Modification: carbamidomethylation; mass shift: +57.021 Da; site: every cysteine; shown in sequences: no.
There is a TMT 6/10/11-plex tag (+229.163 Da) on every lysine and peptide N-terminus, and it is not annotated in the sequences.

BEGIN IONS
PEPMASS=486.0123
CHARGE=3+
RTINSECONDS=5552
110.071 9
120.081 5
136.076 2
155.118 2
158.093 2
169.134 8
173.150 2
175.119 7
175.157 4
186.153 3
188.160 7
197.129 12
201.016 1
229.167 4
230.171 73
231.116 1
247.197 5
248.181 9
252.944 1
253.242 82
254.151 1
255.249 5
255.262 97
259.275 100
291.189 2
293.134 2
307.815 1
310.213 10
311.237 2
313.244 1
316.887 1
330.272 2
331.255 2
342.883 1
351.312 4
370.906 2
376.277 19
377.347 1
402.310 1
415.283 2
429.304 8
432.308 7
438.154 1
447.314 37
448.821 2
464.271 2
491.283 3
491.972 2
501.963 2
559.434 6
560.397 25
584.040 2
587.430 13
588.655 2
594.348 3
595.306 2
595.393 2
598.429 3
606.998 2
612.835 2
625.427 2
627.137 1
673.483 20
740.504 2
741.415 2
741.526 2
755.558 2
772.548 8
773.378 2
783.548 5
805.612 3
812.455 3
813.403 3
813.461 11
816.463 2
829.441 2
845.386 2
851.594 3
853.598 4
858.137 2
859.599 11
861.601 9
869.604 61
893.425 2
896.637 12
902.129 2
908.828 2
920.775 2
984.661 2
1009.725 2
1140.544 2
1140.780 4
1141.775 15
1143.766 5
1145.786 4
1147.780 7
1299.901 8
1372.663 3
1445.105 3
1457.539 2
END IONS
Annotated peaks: 376.277 is y1 +K; 447.314 is y2 +A; 560.397 is y3 +I; 673.483 is y4 +L; 772.548 is y5 +V; 869.604 is y6 +P; 587.430 is b1 +K; 783.548 is b3 +PV; 896.637 is b4 +L; 448.821 is b4(2+); 1009.725 is b5 +I; 429.304 is y2-18; 559.434 is a1; 755.558 is a3; 310.213 is int PVL; 230.171 is tag ion
Proposed peptide: KPVLIAK
How sure: 0.99
Other contenders: none found
Elemental formula: C61[13C]12H129N12[15N]3O14 | Calculated mass: 1455.0157 Da | Error: -0.4 ppm | Bonds covered: 6 of 6 | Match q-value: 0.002 | Protein match: Elongation factor 1-delta (MGAL_10B031759, A0A8B6E013) | Protein's organism: Mytilus galloprovincialis | Order not fixed by the main ion series: none

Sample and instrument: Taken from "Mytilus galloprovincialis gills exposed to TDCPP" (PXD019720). Organism: Mytilus galloprovincialis. Sample conditions: run type: fraction series; material: gills; mixed conditions: control, solvent control (acetone) and TDCPP 10 µg/L at 7 and 28 days; extract: high pH reversed-phase peptide fraction; fraction: fraction 8. Proteins were subjected to digestion with trypsin. Tandem mass spectra were obtained on LTQ Orbitrap Elite.